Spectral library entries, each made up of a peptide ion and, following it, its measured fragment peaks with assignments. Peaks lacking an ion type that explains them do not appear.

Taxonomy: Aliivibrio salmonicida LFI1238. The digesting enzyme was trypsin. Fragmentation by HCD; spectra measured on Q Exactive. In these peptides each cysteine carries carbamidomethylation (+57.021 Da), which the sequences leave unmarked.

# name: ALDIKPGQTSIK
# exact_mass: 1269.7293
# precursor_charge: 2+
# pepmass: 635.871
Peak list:
101.071; 25 [Imm-Q]
129.102; 999 [y1-H2O]
130.086; 145 [y1-NH3]
147.113; 233 [y1]
157.133; 491 [a2]
158.092; 15 [GQ-CO internal]
173.128; 20 [SI-CO internal]
185.128; 371 [b2]
186.087; 22 [GQ internal]
201.123; 190 [SI internal]
229.118; 91 [LD internal]
242.186; 117 [y2-H2O]
260.197; 74 [y2]
283.140; 87 [PGQ internal]
300.155; 953 [b3]
339.202; 17 [b7-H2O²⁺]
347.229; 52 [y3]
384.188; 48 [PGQT internal]
385.244; 144 [a4]
413.239; 65 [b4]
429.756; 48 [y8²⁺]
448.277; 22 [y4]
471.218; 18 [PGQTS internal]
543.810; 20 [y10²⁺]
633.355; 23 [y6]
712.395; 49 [y7-H2O]
730.408; 766 [y7]
858.507; 154 [y8]
971.587; 19 [y9]
1086.609; 22 [y10]
Estimated confidence: 99%

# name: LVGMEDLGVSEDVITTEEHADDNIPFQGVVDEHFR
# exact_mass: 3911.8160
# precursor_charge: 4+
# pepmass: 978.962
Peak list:
270.181; 401 [b3]
286.139; 134 [DLG internal]
318.111; 87 [GME internal]
322.187; 118 [y2]
325.187; 82 [NIP internal]
332.108; 184 [SED internal]
373.187; 276 [PFQ internal]
376.117; 69 [MED internal]
417.181; 74 [VGME internal]
430.209; 113 [PFQG internal]
431.175; 89 [VSED internal]
433.138; 134 [GMED internal]
459.246; 208 [y3]
529.277; 63 [PFQGV internal]
534.765; 70 [y9-H2O²⁺]
535.259; 151 [y9-NH3²⁺]
588.289; 419 [y4]
627.281; 77 [b6-H2O]
645.291; 112 [b6]
657.322; 64 [y11-NH3²⁺]
665.830; 532 [y11²⁺]
703.315; 331 [y5]
758.374; 67 [b7]
802.384; 515 [y6]
815.394; 76 [b8]
901.447; 144 [y7]
914.470; 67 [b9]
958.474; 751 [y8]
1069.512; 207 [y9-NH3]
1086.533; 279 [y9]
1228.557; 140 [y21²⁺]
1233.602; 202 [y10]
1285.101; 93 [y22²⁺]
1285.603; 161 [y22²⁺ isotope]
1313.632; 70 [y11-NH3]
1330.654; 999 [y11]
1500.185; 122 [y26²⁺]
Estimated confidence: 99%